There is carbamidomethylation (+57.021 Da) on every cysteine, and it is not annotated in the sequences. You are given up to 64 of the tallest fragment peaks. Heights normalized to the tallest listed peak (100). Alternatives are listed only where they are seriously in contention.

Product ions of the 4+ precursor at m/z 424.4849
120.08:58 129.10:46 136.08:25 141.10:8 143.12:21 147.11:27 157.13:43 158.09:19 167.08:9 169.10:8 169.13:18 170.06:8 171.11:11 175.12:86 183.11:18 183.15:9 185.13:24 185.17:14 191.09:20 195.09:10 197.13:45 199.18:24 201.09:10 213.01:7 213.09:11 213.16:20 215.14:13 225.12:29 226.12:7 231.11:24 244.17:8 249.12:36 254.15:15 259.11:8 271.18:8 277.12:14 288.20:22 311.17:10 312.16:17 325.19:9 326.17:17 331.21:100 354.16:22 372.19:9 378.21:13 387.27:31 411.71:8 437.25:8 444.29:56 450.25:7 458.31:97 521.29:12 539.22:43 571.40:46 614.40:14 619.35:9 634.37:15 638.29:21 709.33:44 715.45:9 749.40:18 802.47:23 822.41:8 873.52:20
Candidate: GHSAGEVAIASTGLIGVR (99%)
PTMs: none
Chemical formula: C72H123N23O24
Monoisotopic mass: 1693.9111 Da
Precursor mass error: -0.4 ppm
Explained intensity: 32%
Cleavages seen: 11 of 17
Protein match: Arginine biosynthesis bifunctional protein ArgJ (argJ, A0ABY3ZCK8)
Protein positions: 99-116
Observed mass: 1693.910 Da
What each peak is: 158.09 y(1)-NH3, 175.12 y(1), 195.09 b(2), 331.21 y(3), 411.71 b(9)++, 444.29 y(4), 539.22 b(6), 614.40 y(6), 634.37 y(13)-H2O++, 638.29 b(7), 709.33 b(8), 715.45 y(7), 802.47 y(8), 822.41 b(9), 873.52 y(9)

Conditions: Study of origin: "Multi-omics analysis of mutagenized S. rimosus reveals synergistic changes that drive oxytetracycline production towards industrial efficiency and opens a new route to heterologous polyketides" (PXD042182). Organism: Streptomyces rimosus subsp. rimosus. Sample conditions: material: cells. The digesting enzyme was trypsin. For these measurements the instrument was Q Exactive HF. The peak lists were processed by MaxQuant, which moves fragments of known charge to their 1+ m/z.